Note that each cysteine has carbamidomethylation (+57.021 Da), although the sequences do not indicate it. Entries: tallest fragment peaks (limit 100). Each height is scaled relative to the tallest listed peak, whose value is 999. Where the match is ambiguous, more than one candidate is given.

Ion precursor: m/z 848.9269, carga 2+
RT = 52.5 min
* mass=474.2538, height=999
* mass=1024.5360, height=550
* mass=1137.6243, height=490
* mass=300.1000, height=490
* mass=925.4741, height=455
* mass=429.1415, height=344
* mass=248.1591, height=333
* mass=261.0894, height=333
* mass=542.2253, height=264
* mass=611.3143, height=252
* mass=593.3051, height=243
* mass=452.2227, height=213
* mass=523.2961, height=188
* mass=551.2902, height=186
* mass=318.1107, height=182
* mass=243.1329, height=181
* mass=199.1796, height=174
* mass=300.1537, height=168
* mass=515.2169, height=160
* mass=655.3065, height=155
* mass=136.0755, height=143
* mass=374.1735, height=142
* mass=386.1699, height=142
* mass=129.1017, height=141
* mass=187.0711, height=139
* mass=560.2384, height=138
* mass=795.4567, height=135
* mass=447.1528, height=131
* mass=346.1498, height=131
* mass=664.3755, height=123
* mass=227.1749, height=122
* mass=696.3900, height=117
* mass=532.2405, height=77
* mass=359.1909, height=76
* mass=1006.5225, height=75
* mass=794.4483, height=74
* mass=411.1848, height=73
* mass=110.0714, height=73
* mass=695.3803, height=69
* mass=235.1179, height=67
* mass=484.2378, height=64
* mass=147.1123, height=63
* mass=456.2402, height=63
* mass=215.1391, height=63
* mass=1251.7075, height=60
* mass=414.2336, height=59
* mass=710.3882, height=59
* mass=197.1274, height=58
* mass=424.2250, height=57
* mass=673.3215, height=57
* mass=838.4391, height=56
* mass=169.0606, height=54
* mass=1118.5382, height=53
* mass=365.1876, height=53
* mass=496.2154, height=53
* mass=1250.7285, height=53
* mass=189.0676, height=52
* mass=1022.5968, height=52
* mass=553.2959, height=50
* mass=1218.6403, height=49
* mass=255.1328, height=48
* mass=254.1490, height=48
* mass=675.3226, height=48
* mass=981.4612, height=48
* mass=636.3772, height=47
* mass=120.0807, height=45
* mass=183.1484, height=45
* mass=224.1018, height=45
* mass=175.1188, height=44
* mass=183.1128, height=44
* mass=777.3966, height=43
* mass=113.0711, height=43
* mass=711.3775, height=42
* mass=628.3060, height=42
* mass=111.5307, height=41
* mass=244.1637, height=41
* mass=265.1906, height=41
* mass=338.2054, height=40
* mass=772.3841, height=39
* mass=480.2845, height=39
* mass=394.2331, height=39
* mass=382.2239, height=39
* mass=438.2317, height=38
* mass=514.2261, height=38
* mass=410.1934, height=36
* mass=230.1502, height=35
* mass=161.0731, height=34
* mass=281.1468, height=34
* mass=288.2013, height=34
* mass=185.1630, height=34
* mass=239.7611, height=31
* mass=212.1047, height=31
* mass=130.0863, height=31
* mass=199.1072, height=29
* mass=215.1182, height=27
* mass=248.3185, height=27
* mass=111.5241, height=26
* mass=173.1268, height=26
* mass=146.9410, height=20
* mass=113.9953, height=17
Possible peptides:
#1 EGMELIVSQVHPETK [0.99]
PTMs: none
Elemental formula: C73H121N19O25S
Calculated mass: 1695.8502 Da
Explained intensity: 67%
Bond coverage: 12 of 14
Protein's organism: Homo sapiens
Precursor neutral mass: 1695.839 Da
Residues whose order the peaks leave open: E1-G2, P12-E13
Ion assignments: 110.0714 = immonium H | 129.1017 = y1-H2O | 130.0863 = y1-NH3 | 147.1123 = y1 | 161.0731 = int GM-CO | 169.0606 = b2-H2O | 187.0711 = b2 | 189.0676 = int GM | 199.1796 = int LI-CO | 215.1391 = int EL-CO | 227.1749 = int LI | 230.1502 = y2-H2O | 235.1179 = int HP | 243.1329 = int EL | 248.1591 = y2 | 261.0894 = int ME | 300.1000 = b3-H2O | 318.1107 = b3 | 359.1909 = y3-H2O | 374.1735 = int MEL | 414.2336 = int VSQV | 429.1415 = b4-H2O | 447.1528 = b4 | 452.2227 = int SQVH | 456.2402 = y4-H2O | 474.2538 = y4 | 532.2405 = a5 | 542.2253 = b5-H2O | 560.2384 = b5 | 593.3051 = y5-H2O | 611.3143 = y5 | 655.3065 = b6-H2O | 673.3215 = b6 | 710.3882 = y6 | 772.3841 = b7 | 838.4391 = y7 | 925.4741 = y8 | 1006.5225 = y9-H2O | 1024.5360 = y9 | 1137.6243 = y10

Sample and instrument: The sample was sourced from Homo sapiens. The spectra were recorded with HCD fragmentation.